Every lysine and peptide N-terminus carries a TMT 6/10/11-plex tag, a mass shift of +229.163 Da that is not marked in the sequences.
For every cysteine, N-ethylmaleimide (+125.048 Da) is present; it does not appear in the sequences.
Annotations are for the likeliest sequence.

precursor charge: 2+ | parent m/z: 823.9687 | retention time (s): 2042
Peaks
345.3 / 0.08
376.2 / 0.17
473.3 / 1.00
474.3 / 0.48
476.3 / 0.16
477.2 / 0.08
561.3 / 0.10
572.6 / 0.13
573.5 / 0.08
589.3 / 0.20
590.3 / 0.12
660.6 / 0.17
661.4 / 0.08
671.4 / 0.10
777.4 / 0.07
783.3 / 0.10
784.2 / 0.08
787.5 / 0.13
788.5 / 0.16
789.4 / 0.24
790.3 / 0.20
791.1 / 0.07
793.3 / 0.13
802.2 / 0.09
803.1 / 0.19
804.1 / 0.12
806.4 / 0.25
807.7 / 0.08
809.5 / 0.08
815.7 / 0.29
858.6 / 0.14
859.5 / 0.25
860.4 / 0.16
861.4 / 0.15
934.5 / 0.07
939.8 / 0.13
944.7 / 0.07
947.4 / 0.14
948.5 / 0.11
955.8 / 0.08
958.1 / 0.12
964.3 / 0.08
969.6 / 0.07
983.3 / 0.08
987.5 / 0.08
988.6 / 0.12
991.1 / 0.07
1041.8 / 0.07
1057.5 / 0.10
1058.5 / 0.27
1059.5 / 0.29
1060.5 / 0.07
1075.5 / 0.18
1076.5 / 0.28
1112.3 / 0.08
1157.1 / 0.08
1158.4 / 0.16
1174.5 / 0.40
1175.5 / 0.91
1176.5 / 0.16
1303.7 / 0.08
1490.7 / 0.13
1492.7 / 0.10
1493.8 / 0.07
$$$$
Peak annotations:
376.2: y1
473.3: y2
787.5: y5
858.6: y6
987.5: y7
345.3: b1
476.3: b2
589.3: b3
789.4: b5
860.4: b6
947.4: b7
1075.5: b8
1174.5: b9
969.6: y7-H2O
1057.5: b8-H2O
561.3: a3
1058.5: y8 or b8-NH3
ID: DMIAEASQVPK
Confidence: 0.99
Theoretical neutral mass: 1645.9115 Da | Matched intensity: 34% | Backbone bonds with an ion: 10 of 10 | From protein: Large ribosomal subunit protein mL62 (Mrpl58, Q8R035) | Residues whose order the peaks leave open: none

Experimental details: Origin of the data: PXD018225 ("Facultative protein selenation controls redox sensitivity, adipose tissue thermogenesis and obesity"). Sample from Mus musculus. Digest: trypsin. Instrument: LTQ Orbitrap Velos, CID. Fragment masses are of low resolution, good to about 0.5 m/z.